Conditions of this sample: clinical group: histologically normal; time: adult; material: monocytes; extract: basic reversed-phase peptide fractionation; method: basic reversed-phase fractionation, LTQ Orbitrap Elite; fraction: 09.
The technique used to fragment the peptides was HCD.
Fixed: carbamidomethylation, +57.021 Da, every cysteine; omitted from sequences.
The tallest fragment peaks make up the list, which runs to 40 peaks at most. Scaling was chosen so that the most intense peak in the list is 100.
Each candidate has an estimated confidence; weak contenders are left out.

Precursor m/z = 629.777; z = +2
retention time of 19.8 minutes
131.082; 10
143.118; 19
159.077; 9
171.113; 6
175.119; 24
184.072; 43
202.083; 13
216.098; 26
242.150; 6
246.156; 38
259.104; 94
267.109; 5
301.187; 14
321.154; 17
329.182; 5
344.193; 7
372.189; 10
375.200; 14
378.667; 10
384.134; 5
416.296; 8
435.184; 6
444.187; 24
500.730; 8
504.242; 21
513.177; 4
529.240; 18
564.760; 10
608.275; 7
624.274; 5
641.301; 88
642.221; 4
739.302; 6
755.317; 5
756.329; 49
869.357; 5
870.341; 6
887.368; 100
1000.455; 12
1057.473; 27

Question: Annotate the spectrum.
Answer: {"175.119": "y1", "246.156": "y2", "375.200": "y3", "504.242": "y4", "641.301": "y5", "321.154": "y5^2+", "756.329": "y6", "378.667": "y6^2+", "887.368": "y7", "444.187": "y7^2+", "1000.455": "y8", "500.730": "y8^2+", "1057.473": "y9", "529.240": "y9^2+", "564.760": "y10^2+", "202.083": "b2", "259.104": "b3", "372.189": "b4", "755.317": "b7", "624.274": "y5-17", "739.302": "y6-17", "869.357": "y7-18", "870.341": "y7-17", "435.184": "y7-18^2+", "184.072": "b2-18", "344.193": "a4", "143.118": "int(GI-28)", "171.113": "int(GI)", "242.150": "int(AGI)", "267.109": "int(HE)", "384.134": "int(MDH)", "513.177": "int(MDHE)"}

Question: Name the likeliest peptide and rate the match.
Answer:
1. [+43.0058]-SAGIMDHEEAR, very high

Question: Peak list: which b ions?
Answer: b2, b3, b4 and b7.

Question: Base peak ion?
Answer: Identity of m/z 887.368: y7 - the last 7 residues (MDHEEAR), charge 1+.